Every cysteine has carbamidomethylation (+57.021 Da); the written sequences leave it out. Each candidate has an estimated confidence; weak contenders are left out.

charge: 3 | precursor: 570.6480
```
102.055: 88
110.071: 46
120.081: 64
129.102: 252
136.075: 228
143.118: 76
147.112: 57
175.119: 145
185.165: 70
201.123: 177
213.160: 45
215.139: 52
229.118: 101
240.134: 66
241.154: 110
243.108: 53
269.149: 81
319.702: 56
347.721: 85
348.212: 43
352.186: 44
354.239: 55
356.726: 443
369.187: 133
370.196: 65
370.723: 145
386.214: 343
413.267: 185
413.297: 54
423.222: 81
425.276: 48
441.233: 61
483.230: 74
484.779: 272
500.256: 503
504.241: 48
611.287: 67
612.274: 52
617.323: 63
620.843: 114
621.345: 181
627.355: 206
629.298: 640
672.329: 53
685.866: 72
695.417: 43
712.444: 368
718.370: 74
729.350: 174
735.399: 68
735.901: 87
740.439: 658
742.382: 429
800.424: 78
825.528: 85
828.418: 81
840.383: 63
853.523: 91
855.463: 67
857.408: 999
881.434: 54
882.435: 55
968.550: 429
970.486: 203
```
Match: RKGVEGLIDIENPNR, 99%
Modified residues: none
Mass error: +0.1 ppm
Share of listed intensity explained: 63%
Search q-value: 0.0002
Protein match: 28 kDa heat- and acid-stable phosphoprotein (PDAP1, Q13442)
Protein positions: 74-88
Taxon: Homo sapiens
Precursor neutral mass: 1708.922 Da
Identified fragments:
m/z 175.12: y1 +R
m/z 386.21: y3 +PN
m/z 500.26: y4 +N
m/z 629.30: y5 +E
m/z 742.38: y6 +I
m/z 857.41: y7 +D
m/z 970.49: y8 +I
m/z 627.36: b6
m/z 740.44: b7 +L
m/z 370.72: b7++
m/z 853.52: b8 +I
m/z 968.55: b9 +D
m/z 484.78: b9++
m/z 369.19: y3-NH3
m/z 483.23: y4-NH3
m/z 611.29: y5-H2O
m/z 612.27: y5-NH3
m/z 840.38: y7-NH3
m/z 712.44: a7
m/z 825.53: a8
m/z 855.46: parent++
m/z 201.12: int. VE-CO
m/z 229.12: int. VE
m/z 102.06: E immonium

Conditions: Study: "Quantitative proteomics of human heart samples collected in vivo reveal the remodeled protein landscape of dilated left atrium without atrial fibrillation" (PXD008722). This one is from Homo sapiens. Recorded for this sample: material: right atrium biopsy; clinical group: mitral valve regurgitation; fraction: 11. The protein sample was treated with trypsin for digestion. Tandem mass spectra were obtained on Q Exactive by means of HCD fragmentation.